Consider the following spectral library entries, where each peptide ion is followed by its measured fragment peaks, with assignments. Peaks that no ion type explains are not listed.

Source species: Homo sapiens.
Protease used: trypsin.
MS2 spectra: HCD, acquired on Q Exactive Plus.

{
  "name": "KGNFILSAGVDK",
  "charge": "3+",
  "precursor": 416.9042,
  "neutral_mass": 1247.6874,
  "x": [87.06,120.08,129.10,130.09,147.11,262.14,393.23,430.20,447.23,489.27,532.33,560.32,576.30,689.38],
  "int": [8,100,69,29,44,25,11,15,32,12,11,23,30,16],
  "ann": ["immonium N","immonium F","y1-H2O","y1-NH3","y1","y2","y8-NH3²⁺","b4-NH3","b4","y5","a5","b5","y6","y7"]
}
Posterior probability: 0.99

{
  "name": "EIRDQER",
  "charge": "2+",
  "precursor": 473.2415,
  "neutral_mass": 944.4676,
  "x": [84.05,86.10,101.07,102.06,112.09,158.09,175.12,215.14,225.12,304.16,343.66,352.17,400.21,408.72,414.21,415.19,432.22,464.24,496.25,514.26,547.25,614.32,624.31,642.32,686.32,743.37,753.35,771.36],
  "int": [11,23,2,17,20,12,64,28,7,5,7,5,2,100,3,4,28,69,5,21,16,3,2,5,22,9,2,21],
  "ann": ["immonium E-H2O","immonium L/I","immonium Q","a1","immonium R-NH3","y1-NH3","y1","a2","b2-H2O","y2","y5-NH3²⁺","y5²⁺","y6-NH3²⁺","y6²⁺","y3-H2O","y3-NH3","y3","precursor-H2O²⁺","b4-H2O","b4","y4","a5","b5-H2O","b5","y5-NH3","a6","b6-H2O","b6"]
}
Posterior probability: 0.99

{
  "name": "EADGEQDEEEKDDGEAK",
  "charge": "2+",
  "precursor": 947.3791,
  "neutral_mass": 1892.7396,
  "x": [130.09,147.11,173.06,183.08,187.07,200.14,201.09,218.15,244.09,298.10,302.10,315.13,355.12,373.14,404.21,484.17,502.17,519.24,612.23,616.26,634.26,688.28,762.37,789.82,847.34,882.85,891.41,938.37,1020.45,1149.49,1247.50,1264.52,1375.56,1392.57,1490.52,1658.61],
  "int": [8,40,6,22,25,5,5,70,6,11,25,5,13,8,44,23,9,20,9,7,28,11,12,45,47,10,25,100,23,32,8,34,28,12,23,8],
  "ann": ["y1-NH3","y1","internal DG","b2-H2O","internal AD","y2-H2O","b2","y2","internal QD","b3-H2O","internal DGE","internal GEQ","b4-H2O","b4","y4","b5-H2O","b5","y5","b6-H2O","y6-H2O","y6","y12-NH3²⁺","y7","y14²⁺","y15²⁺","y16²⁺","y8","precursor-H2O²⁺","y9","y10","y11-NH3","y11","y12-NH3","y12","b13","b15-H2O"]
}
Posterior probability: 0.99